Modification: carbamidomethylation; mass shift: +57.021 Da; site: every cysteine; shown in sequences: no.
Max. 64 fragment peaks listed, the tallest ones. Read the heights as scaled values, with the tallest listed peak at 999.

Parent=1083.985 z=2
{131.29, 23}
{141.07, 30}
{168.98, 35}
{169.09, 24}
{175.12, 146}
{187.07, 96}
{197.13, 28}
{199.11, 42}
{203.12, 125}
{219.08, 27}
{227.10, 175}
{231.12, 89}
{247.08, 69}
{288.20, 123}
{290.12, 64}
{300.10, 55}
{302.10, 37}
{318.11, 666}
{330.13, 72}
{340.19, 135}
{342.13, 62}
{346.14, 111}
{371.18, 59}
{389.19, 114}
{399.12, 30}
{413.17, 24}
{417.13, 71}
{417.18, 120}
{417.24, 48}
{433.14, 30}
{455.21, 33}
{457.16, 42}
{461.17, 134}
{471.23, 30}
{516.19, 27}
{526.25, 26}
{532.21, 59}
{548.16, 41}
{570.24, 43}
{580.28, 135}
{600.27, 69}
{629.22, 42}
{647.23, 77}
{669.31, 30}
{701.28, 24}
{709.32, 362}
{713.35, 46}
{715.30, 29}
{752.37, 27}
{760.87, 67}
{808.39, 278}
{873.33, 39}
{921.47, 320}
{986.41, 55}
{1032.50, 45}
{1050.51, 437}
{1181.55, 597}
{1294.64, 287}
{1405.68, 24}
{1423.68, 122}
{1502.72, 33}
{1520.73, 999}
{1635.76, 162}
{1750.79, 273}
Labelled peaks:
mz,ion
175.12,y1
288.20,y2
417.24,y3
1181.55,y9
1294.64,y10
1423.68,y11
1520.73,y12
760.87,y12++
1635.76,y13
1750.79,y14
187.07,b2
318.11,b3
417.18,b4
532.21,b5
647.23,b6
873.33,b8
986.41,b9
1405.68,y11-H2O
1502.72,y12-H2O
300.10,b3-H2O
629.22,b6-H2O
290.12,a3
389.19,a4
199.11,int PE-CO
203.12,int MV-CO
219.08,int DM-CO
227.10,int PE
231.12,int MV
247.08,int DM
330.13,int VDD
340.19,int PEL
342.13,int DPE
346.14,int DMV
455.21,int DPEL
457.16,int DDPE
461.17,int DMVD
Sequence: ADMVDDPELM[+15.9949]ELVEM[+15.9949]EIR (confidence 99%)
Modifications: oxidation on M10 and oxidation on M15
Elemental formula: C89H147N21O35S3
Calculated mass: 2165.9531 Da
Intensity explained: 70%
Backbone bonds with an ion: 11 of 17
Measured neutral mass: 2165.955 Da

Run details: Digestion was done with trypsin. Fragmentation by HCD; spectra measured on Orbitrap Exploris 480.